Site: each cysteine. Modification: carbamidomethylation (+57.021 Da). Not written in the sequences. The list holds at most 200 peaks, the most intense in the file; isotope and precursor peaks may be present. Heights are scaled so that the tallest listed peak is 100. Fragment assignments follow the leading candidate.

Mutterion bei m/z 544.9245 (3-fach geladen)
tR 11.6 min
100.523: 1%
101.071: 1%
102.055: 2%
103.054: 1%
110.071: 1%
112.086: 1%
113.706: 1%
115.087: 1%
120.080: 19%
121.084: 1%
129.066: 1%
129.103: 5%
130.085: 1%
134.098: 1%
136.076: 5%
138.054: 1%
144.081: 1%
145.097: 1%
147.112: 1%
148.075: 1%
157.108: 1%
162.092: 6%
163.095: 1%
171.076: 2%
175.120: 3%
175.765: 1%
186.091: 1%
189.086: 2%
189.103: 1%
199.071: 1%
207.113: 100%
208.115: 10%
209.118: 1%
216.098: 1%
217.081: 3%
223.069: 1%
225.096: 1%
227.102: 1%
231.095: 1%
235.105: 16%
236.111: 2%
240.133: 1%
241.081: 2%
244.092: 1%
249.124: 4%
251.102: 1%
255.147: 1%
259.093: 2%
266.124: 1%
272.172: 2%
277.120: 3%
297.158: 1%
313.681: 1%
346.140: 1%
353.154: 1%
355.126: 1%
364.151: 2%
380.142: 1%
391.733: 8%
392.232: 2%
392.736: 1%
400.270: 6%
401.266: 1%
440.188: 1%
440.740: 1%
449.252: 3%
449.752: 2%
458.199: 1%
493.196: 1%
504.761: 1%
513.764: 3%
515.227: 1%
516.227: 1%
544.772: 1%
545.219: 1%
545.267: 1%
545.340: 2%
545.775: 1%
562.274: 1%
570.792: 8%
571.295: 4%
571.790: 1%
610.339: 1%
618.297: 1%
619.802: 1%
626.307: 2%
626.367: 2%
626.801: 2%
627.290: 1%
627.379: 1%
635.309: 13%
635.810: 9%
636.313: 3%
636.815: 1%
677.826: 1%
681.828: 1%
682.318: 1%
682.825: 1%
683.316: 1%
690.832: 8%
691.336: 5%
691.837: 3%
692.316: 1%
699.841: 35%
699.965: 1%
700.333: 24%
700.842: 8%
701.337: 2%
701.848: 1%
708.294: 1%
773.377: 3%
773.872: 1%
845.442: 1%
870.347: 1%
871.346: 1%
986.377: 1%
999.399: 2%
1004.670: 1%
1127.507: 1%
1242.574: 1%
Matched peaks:
175.120,y1
272.172,y2
400.270,y3
626.367,y5
313.681,y5^2
391.733,y6^2
449.252,y7^2
513.764,y8^2
570.792,y9^2
635.309,y10^2
699.841,y11^2
773.377,y12^2
235.105,b2
364.151,b3
493.196,b4
157.108,y1-H2O
255.147,y2-NH3
440.740,y7-NH3^2
504.761,y8-H2O^2
562.274,y9-NH3^2
626.307,y10-H2O^2
626.801,y10-NH3^2
690.832,y11-H2O^2
346.140,b3-H2O
207.113,a2
216.098,EN-CO internal
227.102,PE internal
241.081,EE-H2O internal
244.092,EN internal
249.124,FE-CO internal
259.093,EE internal
277.120,FE internal
102.055,immonium E
112.086,immonium R-NH3
120.080,immonium F
121.084,immonium F 13C
208.115,a2 13C
209.118,a2 13C2
236.111,b2 13C
392.232,y6^2 13C
392.736,y6^2 13C2
449.752,y7^2 13C
571.295,y9^2 13C
635.810,y10^2 13C
636.313,y10^2 13C2
636.815,y10^2 13C3
691.336,y11-H2O^2 13C
691.837,y11-H2O^2 13C2
773.872,y12^2 13C
Hits:
1. SFEENEDRPEKPR, near certain
Chemical formula: C68H105N21O26; Error: -1.4 ppm; Matched intensity: 76%; Bond coverage: 11 of 12; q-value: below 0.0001

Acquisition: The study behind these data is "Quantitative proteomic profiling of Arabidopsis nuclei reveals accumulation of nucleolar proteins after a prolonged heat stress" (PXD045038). The sample was sourced from Arabidopsis thaliana. Sample details: strain: Col-0; material: seedling nuclei; time: 15-day-old seedlings; medium: MS medium with 1% sucrose; extract: nuclear protein extract. The proteins had been digested by trypsin. Analysis was carried out on Q Exactive Plus.